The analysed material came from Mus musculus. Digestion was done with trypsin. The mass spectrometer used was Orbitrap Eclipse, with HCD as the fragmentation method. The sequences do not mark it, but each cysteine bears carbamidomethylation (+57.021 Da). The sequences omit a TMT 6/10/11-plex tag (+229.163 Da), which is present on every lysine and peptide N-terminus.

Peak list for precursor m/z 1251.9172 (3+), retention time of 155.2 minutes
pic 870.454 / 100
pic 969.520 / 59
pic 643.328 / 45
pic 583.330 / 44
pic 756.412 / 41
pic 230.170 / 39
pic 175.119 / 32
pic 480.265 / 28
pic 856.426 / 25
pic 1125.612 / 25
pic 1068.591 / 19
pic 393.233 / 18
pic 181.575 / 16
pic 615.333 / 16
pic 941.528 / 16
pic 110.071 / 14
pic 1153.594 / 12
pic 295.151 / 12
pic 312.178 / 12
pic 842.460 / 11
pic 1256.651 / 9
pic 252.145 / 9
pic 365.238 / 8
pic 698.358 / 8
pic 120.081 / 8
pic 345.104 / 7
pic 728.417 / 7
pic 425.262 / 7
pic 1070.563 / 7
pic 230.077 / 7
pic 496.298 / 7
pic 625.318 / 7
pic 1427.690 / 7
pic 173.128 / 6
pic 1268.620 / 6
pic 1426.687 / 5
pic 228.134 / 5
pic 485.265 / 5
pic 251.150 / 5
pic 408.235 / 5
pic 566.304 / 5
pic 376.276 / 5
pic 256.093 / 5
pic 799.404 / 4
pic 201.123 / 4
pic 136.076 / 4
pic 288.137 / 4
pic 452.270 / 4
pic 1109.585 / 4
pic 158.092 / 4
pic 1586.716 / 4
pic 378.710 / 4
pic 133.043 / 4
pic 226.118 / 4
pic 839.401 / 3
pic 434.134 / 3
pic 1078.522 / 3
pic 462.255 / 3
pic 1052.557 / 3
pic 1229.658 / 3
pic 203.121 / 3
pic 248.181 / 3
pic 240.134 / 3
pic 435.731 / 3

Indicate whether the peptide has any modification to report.
Yes. Reportable: oxidation on M22.

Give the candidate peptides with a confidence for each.
YSYLNVVGMVGSIDNDFCGTDM[Oxidation]TIGTDSALHR
Reliability: fairly high
Not ruled out: YSYLNVVGMVGSIDNDFCGTDM[Oxidation]ITGTDSALHR [very low]
Two adjacent residues could be the other way round.

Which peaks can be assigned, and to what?
870.454,b5+
969.520,b6+
643.328,b3+
583.330,y5+
756.412,b4+
230.170,whole tag
175.119,y1+
480.265,b2+
856.426,y8+
1125.612,b8+
1068.591,b7+
393.233,b1+
615.333,a3+
941.528,a6+
110.071,Imm-H
1153.594,y11-CH4SO+
295.151,y2-NH3+
312.178,y2+
842.460,a5+
1256.651,b9+
365.238,a1+
698.358,y6+
120.081,Imm-F
345.104,internal-DND
728.417,a4+
425.262,y3+
1070.563,y10+
230.077,internal-DN
496.298,y4+
625.318,b3-H2O+
1427.690,y14-CH4SO+ isotope
173.128,internal-SI-CO
1268.620,y12-CH4SO+
1426.687,y14-CH4SO+
228.134,internal-LN
251.150,internal-LH
408.235,y3-NH3+
566.304,y5-NH3+
799.404,y7+
201.123,internal-SI
136.076,Imm-Y
288.137,internal-VGM
452.270,a2+
158.092,y1-NH3+
1586.716,y15-CH4SO+
133.043,Imm-C(cam)
839.401,y8-NH3+
434.134,internal-CGTD
462.255,b2-H2O+
1052.557,y10-H2O+